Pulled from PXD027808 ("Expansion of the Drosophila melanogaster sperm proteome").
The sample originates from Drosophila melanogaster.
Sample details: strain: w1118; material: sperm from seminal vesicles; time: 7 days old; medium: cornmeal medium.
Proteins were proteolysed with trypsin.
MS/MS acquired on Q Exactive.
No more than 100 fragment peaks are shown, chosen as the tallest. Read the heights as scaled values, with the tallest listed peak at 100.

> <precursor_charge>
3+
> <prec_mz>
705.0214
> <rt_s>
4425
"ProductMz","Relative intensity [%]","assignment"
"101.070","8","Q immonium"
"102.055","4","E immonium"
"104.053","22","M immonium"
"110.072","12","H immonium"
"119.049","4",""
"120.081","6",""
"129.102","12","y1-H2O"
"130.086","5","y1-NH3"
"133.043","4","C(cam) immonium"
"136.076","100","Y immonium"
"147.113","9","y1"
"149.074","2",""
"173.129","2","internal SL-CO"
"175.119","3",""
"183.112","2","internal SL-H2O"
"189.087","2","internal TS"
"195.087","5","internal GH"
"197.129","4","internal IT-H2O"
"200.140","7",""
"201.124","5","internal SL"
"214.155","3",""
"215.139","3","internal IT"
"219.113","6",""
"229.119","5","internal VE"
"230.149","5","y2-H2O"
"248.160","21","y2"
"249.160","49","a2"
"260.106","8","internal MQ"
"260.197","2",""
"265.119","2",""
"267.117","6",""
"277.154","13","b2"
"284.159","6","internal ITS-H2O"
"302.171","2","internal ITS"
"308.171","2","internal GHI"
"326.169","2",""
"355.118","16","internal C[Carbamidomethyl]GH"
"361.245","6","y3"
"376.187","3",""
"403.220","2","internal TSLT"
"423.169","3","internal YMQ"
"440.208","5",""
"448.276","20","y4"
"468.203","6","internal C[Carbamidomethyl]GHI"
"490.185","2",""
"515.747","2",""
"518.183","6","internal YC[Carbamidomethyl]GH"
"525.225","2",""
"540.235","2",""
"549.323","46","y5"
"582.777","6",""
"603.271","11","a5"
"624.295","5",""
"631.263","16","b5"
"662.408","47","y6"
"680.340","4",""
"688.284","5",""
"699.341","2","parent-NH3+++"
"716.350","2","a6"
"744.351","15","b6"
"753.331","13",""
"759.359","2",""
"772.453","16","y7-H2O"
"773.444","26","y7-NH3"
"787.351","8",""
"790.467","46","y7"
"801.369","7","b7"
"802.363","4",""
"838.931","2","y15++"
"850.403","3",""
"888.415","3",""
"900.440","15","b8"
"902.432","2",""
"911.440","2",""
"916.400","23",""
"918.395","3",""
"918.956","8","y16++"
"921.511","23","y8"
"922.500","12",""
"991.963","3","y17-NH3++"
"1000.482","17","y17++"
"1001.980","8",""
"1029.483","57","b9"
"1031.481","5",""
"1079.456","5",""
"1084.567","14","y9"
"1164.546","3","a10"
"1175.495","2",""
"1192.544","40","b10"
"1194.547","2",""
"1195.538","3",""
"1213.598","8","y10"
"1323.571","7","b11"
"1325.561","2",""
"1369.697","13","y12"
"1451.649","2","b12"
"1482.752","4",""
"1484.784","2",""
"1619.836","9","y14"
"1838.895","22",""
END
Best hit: IYC[Carbamidomethyl]GHIGVEYMQITSLTK
P(correct): 0.99
Competing matches: none found
Formula: C94H149N23O28S2
Mass error: +1.9 ppm
Matched intensity: 80%
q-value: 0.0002
Source protein: 2-oxoglutarate dehydrogenase, mitochondrial (Ogdh2, Q95T35)
Species: Drosophila melanogaster
Residues the ladder does not order: none